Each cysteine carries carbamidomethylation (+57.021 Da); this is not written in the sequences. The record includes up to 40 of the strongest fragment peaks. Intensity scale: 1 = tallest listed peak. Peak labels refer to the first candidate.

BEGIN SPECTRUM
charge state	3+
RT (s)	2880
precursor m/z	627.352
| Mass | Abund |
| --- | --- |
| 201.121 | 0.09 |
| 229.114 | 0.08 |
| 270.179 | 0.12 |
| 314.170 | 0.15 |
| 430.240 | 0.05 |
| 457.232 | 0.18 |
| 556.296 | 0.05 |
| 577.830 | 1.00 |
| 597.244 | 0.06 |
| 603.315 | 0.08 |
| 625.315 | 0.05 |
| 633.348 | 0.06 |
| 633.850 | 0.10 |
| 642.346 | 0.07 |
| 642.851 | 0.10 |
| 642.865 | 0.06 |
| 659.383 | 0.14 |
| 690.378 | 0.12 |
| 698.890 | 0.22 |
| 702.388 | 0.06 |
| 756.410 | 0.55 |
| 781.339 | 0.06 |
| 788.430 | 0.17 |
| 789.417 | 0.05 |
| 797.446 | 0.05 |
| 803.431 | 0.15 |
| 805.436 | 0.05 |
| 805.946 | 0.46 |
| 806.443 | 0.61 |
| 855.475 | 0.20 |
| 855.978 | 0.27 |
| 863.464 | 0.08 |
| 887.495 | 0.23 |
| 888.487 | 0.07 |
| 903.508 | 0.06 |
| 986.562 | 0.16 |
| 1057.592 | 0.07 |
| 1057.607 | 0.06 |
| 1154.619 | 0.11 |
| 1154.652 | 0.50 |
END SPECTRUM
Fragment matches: {"y(5)+": 659.383, "y(6)+ +E": 788.430, "y(7)+ +V": 887.495, "y(8)+ +V": 986.562, "y(9)+ +A": 1057.607, "y(10)+ +P": 1154.652, "y(10)++": 577.830, "y(11)++ +E": 642.346, "y(12)++ +L": 698.890, "y(13)++ +D": 756.410, "y(14)++ +V": 805.946, "y(15)++ +V": 855.475, "b(3)+ +AVV": 270.179, "y(11)-H2O++": 633.348, "y(11)-NH3++": 633.850, "y(12)-NH3++": 690.378, "b(8)-H2O+": 805.436, "internal VVD": 314.170, "internal VDLE": 457.232, "y(11)++ M+1": 642.851, "y(14)++ M+1": 806.443, "y(15)++ M+1": 855.978}
Candidate sequences:
1. AVVVDLEPAVVENIREK (prob. 99%)
Mods: none
Chemical formula: C83H142N22O27
Source protein: Tubulin-like protein CetZ (NEF87_000710, A0ABY6HLN7)
Residues: 60-76
Taxon: Candidatus Lokiarchaeum
Order not shown by the fragments: A1-V2, N13-K17

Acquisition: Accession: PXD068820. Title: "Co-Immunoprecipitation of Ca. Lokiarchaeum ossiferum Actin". The origin of the sample is Candidatus Lokiarchaeum ossiferum. Sample details: material: formaldehyde-crosslinked cell lysate; treatment: anti-Lokiactin antibody pull-down; extract: immunoprecipitation, on-bead digest. Proteins were cut into peptides with trypsin. Spectrometer: timsTOF HT.